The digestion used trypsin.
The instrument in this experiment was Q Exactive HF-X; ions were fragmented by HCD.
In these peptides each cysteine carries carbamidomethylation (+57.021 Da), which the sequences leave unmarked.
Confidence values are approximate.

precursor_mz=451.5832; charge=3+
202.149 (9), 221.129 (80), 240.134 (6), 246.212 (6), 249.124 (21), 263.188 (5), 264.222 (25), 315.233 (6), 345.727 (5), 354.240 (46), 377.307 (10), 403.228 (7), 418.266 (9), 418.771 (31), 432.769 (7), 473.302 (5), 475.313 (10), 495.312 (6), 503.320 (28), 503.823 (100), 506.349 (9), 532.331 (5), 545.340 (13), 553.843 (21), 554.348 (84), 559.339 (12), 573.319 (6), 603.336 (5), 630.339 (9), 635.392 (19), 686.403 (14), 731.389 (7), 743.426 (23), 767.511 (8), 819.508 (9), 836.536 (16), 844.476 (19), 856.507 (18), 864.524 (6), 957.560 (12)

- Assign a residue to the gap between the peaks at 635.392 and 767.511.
  Delta = 132.119; match: lysine (K) with a SILAC label (residue mass 132.120).

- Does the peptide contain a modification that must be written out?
  Yes, it is modified: phosphorylation on S5, a SILAC label on K6 and a SILAC label on K11.

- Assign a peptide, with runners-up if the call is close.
  FTGLS[Phospho]K[Label:2H(4)]EELLK[Label:2H(4)]
Match confidence: high

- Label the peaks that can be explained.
  221.13 -> a2; 246.21 -> y2-H2O; 249.12 -> b2; 264.22 -> y2; 377.31 -> y3; 418.77 -> y7-H3PO4^2; 475.31 -> y8-H3PO4^2; 503.82 -> y9-H3PO4^2; 506.35 -> y4; 554.35 -> y10-H3PO4^2; 603.34 -> y10^2; 635.39 -> y5; 767.51 -> y6; 836.54 -> y7-H3PO4